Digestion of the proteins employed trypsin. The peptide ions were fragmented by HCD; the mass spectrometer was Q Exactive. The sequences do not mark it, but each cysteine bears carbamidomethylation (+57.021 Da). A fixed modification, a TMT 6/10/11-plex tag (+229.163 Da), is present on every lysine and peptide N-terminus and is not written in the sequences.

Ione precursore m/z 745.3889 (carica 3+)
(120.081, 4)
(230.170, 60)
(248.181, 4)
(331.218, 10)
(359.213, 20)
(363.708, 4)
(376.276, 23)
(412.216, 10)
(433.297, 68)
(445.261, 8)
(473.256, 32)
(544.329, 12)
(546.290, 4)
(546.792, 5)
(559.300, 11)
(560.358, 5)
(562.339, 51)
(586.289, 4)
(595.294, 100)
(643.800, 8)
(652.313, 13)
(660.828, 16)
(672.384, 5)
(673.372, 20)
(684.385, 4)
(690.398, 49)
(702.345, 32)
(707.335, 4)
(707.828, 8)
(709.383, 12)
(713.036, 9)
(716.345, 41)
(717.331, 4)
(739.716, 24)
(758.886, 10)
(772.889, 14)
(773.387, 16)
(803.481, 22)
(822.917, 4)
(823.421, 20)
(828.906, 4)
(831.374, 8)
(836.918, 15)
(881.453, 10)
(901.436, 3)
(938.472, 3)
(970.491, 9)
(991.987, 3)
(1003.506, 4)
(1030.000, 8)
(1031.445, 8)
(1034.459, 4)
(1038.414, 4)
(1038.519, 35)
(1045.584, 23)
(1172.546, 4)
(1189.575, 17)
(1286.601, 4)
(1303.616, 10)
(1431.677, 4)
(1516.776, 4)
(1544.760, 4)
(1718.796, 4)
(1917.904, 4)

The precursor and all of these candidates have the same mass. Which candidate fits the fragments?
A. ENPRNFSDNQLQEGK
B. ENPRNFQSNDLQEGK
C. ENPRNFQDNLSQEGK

Answer: A

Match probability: 99%
Explained peaks: 120.081 -> Imm-F, 230.170 -> tag ion, 331.218 -> a1, 359.213 -> b1, 363.708 -> b4++, 376.276 -> y1, 412.216 -> b5-NH3++, 433.297 -> y2, 445.261 -> a2, 473.256 -> b2, 544.329 -> y3-H2O, 562.339 -> y3, 586.289 -> b8-H2O++, 595.294 -> b8++, 643.800 -> b9-NH3++, 652.313 -> b9++, 672.384 -> y4-H2O, 673.372 -> y4-NH3, 690.398 -> y4, 707.335 -> b10-H2O++, 707.828 -> b10-NH3++, 709.383 -> b4-NH3, 716.345 -> b10++, 717.331 -> internal PRNFSD, 739.716 -> parent-NH3+++, 772.889 -> b11++, 773.387 -> b11++ isotope, 803.481 -> y5, 823.421 -> b5-NH3, 836.918 -> b12++, 881.453 -> y13++, 901.436 -> b13++, 938.472 -> y14++, 970.491 -> b6-NH3, 1045.584 -> y7, 1172.546 -> b8-NH3, 1189.575 -> b8, 1286.601 -> b9-NH3, 1303.616 -> b9, 1431.677 -> b10, 1516.776 -> a11, 1544.760 -> b11